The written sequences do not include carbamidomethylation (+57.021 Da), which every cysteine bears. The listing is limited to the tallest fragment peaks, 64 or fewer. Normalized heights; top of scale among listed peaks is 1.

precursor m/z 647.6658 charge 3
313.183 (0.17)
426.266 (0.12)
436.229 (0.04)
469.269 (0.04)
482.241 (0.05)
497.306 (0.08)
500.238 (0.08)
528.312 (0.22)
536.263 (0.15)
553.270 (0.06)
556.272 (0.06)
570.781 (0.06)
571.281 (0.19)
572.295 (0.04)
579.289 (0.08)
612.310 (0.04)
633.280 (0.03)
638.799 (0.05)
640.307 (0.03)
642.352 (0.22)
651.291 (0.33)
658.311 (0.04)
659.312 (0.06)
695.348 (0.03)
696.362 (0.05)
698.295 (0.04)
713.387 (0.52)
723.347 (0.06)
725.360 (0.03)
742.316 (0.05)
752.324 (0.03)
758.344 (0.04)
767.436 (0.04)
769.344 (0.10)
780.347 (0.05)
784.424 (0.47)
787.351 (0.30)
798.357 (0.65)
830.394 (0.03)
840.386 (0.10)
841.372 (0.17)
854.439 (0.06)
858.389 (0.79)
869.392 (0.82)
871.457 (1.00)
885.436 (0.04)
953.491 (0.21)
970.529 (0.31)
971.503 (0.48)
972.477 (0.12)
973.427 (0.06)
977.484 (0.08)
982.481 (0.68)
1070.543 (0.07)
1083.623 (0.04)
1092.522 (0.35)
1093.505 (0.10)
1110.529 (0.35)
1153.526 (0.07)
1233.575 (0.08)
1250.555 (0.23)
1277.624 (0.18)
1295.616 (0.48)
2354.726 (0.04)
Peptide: TAAQQASEAIVSAANPNAVK
Probability: 99%
Modifications: none | Elemental formula: C81H137N25O30 | Theoretical neutral mass: 1939.9963 Da | Precursor mass error: -10.7 ppm | Cleavages seen: 11 of 19 | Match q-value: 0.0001 | Source protein: Elongation factor 3 (PDIGIT_LOCUS7130, A0A9W4UFS0) | Taxon: Periconia digitata
Assigned peaks: 436.229 y_9++, 482.241 b_5-H2O, 500.238 b_5, 528.312 y_5, 553.270 b_6-H2O, 571.281 b_6, 640.307 b_7-H2O, 642.352 y_6, 658.311 b_7, 696.362 y_7-NH3, 713.387 y_7, 769.344 b_8-H2O, 784.424 y_8, 787.351 b_8, 830.394 a_9, 840.386 b_9-H2O, 841.372 b_9-NH3, 854.439 y_9-NH3, 858.389 b_9, 871.457 y_9, 953.491 y_10-NH3, 970.529 y_10, 1070.543 b_11, 1083.623 y_11

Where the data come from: The sample was obtained from Periconia digitata. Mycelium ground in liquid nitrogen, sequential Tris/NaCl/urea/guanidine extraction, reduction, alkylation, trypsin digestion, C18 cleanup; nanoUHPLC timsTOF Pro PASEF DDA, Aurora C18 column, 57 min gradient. Recorded for this sample: strain: Y3 (CNCM I-4278); material: mycelium. For digestion, trypsin was used. MS/MS acquired on timsTOF Pro.